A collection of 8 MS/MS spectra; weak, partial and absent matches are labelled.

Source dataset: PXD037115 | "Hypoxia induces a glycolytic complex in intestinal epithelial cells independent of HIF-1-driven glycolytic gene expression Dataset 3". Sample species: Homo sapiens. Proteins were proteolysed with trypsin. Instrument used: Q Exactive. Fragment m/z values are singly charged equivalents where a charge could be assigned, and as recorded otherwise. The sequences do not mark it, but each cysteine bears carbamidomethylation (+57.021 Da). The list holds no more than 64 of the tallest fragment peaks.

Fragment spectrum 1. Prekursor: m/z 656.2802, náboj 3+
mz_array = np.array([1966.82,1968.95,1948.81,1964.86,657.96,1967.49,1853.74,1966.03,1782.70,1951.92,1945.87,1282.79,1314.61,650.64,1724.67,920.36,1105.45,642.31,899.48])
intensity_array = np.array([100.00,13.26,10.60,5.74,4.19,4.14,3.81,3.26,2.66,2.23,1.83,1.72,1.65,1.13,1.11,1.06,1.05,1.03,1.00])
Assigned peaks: b6 = 642.31, y14 = 1782.70, y15 = 1853.74, precursor = 1966.82
Peptide call: LAEQAERYDEMVESMK with a calcium ion in place of two protons (+37.947 Da); the site is not settled - weak, 40%
Neutral mass: 1965.819 Da

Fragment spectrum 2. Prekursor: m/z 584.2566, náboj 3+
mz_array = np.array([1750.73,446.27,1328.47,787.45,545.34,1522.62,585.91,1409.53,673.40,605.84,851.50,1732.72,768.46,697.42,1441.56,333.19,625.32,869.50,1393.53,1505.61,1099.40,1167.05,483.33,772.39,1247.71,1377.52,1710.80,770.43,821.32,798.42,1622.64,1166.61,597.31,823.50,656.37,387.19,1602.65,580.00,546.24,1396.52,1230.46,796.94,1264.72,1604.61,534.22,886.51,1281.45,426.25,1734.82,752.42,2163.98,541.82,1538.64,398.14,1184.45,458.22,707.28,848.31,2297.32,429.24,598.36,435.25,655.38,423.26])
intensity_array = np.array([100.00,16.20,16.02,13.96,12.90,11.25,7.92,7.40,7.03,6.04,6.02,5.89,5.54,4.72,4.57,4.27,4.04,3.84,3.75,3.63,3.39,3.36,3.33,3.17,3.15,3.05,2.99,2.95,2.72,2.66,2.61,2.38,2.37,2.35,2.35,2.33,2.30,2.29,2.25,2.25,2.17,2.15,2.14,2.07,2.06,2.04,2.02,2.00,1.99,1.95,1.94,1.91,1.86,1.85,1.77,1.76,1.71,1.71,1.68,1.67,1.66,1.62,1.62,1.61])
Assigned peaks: y3 = 423.26, y5 = 625.32, y6 = 772.39, b7 = 848.31, b11 = 1328.47, y11 = 1409.53, b12 = 1441.56, y12-17 = 1505.61, y12 = 1522.62, b13 = 1604.61, precursor = 1750.73
Peptide call: DLISHDEMFSDIYK plus a potassium ion in place of a proton (+37.956 Da), site not determined - strong, 90%
Protein's organism: Homo sapiens | Neutral mass: 1749.748 Da

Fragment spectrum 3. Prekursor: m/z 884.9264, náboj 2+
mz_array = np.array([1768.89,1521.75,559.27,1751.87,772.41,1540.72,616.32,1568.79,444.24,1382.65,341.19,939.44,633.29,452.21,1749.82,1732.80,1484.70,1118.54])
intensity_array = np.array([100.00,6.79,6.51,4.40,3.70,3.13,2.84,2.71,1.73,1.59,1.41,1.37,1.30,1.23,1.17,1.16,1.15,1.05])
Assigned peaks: y3 = 341.19, y5 = 616.32, b6-18 = 633.29, y7 = 772.41, y10 = 1118.54, y12 = 1382.65, y14 = 1540.72
Peptide call: DLGTTYSCVGVFQHGK - strong, 90%
Chemical formula: C77H117N21O25S | Error: +7.5 ppm | Bond coverage: 6 of 15 | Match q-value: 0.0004 | Neutral mass: 1767.838 Da

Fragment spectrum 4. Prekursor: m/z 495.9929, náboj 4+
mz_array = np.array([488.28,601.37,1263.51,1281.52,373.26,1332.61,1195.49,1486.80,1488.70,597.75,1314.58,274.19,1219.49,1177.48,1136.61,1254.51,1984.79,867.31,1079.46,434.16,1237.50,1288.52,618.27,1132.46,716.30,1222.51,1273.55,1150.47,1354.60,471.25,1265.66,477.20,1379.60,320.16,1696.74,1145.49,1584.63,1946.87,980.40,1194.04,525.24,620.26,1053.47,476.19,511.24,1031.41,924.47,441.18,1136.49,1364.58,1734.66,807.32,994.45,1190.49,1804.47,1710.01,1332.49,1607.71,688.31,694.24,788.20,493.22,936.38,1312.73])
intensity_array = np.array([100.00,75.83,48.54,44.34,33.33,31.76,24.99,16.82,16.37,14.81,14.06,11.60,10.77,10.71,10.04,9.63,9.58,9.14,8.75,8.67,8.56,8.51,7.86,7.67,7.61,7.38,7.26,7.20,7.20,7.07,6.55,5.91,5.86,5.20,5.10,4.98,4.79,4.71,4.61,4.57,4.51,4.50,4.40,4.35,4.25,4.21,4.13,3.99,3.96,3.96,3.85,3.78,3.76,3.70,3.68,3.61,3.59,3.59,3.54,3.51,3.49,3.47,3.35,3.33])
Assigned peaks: y2 = 274.19, y3 = 373.26, b4-18 = 441.18, y4-17 = 471.25, y4 = 488.28, y5 = 601.37, a7 = 688.31, b7 = 716.30, y10 = 1136.61, b12-18 = 1263.51, b12 = 1281.52
Peptide call: GHYTEGAELVDAVLDVVR, carrying a potassium ion in place of a proton (+37.956 Da) at an undetermined site - weak, 40%
Neutral mass: 1979.942 Da

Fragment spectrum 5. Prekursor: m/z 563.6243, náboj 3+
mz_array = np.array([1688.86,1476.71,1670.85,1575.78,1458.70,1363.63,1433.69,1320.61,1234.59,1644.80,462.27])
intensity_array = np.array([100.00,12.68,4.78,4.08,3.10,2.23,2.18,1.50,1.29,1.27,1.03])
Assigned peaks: y4 = 462.27, y11 = 1234.59, y12 = 1363.63, y13-18 = 1458.70, y13 = 1476.71, y14 = 1575.78, precursor = 1688.86
Peptide call: LVLEVAQHLGESTVR, carrying a calcium ion in place of two protons (+37.947 Da) at an undetermined site - weak, 40%
Neutral mass: 1687.851 Da

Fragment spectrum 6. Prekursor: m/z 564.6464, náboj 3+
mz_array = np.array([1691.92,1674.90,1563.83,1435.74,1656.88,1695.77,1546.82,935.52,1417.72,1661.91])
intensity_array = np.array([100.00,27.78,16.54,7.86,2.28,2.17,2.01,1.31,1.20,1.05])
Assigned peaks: no ion series assigned
Peptide call: no reliable match
Neutral mass: 1690.917 Da

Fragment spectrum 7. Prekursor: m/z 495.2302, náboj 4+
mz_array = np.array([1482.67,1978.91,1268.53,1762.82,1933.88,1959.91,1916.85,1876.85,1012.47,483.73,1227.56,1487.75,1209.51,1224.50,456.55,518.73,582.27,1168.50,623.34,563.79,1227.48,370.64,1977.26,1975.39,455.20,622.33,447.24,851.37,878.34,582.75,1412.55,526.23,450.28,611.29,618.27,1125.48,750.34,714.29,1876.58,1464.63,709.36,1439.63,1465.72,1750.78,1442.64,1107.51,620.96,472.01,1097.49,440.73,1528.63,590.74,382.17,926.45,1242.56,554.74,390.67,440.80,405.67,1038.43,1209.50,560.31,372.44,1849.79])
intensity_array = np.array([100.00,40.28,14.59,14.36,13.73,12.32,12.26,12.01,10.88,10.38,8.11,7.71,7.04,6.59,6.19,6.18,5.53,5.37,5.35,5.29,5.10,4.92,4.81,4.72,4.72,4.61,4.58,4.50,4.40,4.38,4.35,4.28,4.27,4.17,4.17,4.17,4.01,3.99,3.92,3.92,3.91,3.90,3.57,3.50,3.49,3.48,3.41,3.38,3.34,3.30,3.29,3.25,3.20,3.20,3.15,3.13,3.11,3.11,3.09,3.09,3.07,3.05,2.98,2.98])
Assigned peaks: b6^2 = 370.64, y3 = 450.28, b8^2 = 483.73, b9-17^2 = 518.73, y5 = 622.33, y6 = 709.36, y9 = 1012.47, b10 = 1168.50, b14 = 1528.63, y16 = 1876.85
Peptide call: TDLEKDIISDTSGDFRK and a calcium ion in place of two protons (+37.947 Da), position not fixed by the fragments - weak, 40%
Neutral mass: 1976.892 Da

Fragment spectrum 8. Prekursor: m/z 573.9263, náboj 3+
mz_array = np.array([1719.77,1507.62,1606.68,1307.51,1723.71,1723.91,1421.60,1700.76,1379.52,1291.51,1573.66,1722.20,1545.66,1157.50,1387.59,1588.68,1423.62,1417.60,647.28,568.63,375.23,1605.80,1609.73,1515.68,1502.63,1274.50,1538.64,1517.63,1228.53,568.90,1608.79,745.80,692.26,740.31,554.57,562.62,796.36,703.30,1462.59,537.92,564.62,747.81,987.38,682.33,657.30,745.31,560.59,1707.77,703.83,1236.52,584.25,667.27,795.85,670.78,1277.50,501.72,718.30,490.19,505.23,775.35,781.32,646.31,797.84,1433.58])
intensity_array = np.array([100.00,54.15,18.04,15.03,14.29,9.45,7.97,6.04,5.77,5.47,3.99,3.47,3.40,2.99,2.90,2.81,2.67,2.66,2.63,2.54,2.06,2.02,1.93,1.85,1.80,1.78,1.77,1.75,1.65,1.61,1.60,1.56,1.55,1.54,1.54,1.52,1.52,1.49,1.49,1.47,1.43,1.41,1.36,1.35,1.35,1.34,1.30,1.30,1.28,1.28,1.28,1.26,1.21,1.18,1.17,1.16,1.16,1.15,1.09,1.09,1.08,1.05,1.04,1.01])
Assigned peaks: no ion series assigned
Peptide call: not identified
Neutral mass: 1718.757 Da